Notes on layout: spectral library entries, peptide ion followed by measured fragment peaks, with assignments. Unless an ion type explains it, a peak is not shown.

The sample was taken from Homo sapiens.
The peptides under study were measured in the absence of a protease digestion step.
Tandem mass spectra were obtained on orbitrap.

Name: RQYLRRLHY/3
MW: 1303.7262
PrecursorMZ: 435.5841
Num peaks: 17
110.072 26 immonium H
136.076 23 immonium Y
182.082 10 y1
285.167 1 b2
319.141 3 y2
448.233 2 b3
493.805 2 b7 2+
856.491 6 b6-NH3
873.519 4 b6
969.577 11 b7-NH3
1020.579 2 y7
1095.665 13 a8
1106.635 18 b8-NH3
1123.661 17 b8
1131.614 1 y8-NH3
1148.639 4 y8
1304.736 100 precursor
Confidence: high, 99%

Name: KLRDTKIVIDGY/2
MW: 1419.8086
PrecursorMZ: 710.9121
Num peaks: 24
136.076 20 immonium Y
182.081 17 y1
185.165 18 internal-IV-CO
213.160 13 internal-IV
229.119 9 internal-ID
239.103 14 y2
336.119 6 y3-H2O
354.129 13 y3
449.204 6 y4-H2O
467.214 10 y4
513.316 12 b4
566.286 5 y5
702.400 5 precursor-NH3 2+
742.456 23 b6
827.545 8 a7
837.531 22 b7-H2O
855.540 44 b7
926.612 26 a8
954.612 75 b8
1039.697 23 a9
1067.692 52 b9
1182.721 38 b10
1239.740 8 b11
1420.823 100 precursor
Confidence: high, 99%

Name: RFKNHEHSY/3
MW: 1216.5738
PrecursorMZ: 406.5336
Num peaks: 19
110.072 54 immonium H
136.076 100 immonium Y
182.082 46 y1
225.099 7 internal-HS
249.099 7 internal-HE-H2O
251.102 6 y2-H2O
265.149 5 b4-NH3 2+
267.110 13 internal-HE
269.114 22 y2
304.177 6 b2
400.528 5 precursor-H2O 3+
432.274 9 b3
475.243 20 b7 2+
683.373 6 b5
784.426 5 a6
795.392 6 b6-NH3
812.416 14 b6
1036.507 10 b8
1217.583 36 precursor
Confidence: high, 99%

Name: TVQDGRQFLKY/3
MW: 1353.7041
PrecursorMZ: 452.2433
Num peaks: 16
101.071 18 immonium Q
101.108 1 immonium K
120.081 10 immonium F
136.076 23 immonium Y
173.129 100 a2
182.081 11 y1
201.124 13 b2
242.187 3 internal-LK
244.092 2 internal-QD
293.149 2 y2-NH3
310.177 16 y2
568.798 2 y9-H2O 2+
577.801 3 y9 2+
911.513 1 y7
1026.536 1 y8
1137.570 8 y9-NH3
Confidence: high, 99%

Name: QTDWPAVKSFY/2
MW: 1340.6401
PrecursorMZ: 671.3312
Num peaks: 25
101.070 16 a1
120.081 51 immonium F
136.076 62 immonium Y
159.092 100 immonium W
169.098 21 internal-PA
182.082 38 y1
207.113 19 internal-SF-CO
213.087 8 b2-NH3
228.171 13 internal-VK
230.114 17 b2
235.109 14 internal-SF
268.165 33 internal-PAV
327.129 31 b3-H2O
329.149 8 y2
345.142 20 b3
396.259 22 internal-PAVK
483.291 10 internal-PAVKS
513.209 7 b4-H2O
514.196 10 b4-NH3
544.277 29 y4
630.366 11 internal-PAVKSF
681.298 7 b6-H2O
780.365 7 b7-H2O
811.435 76 y7
997.505 9 y8
Confidence: high, 99%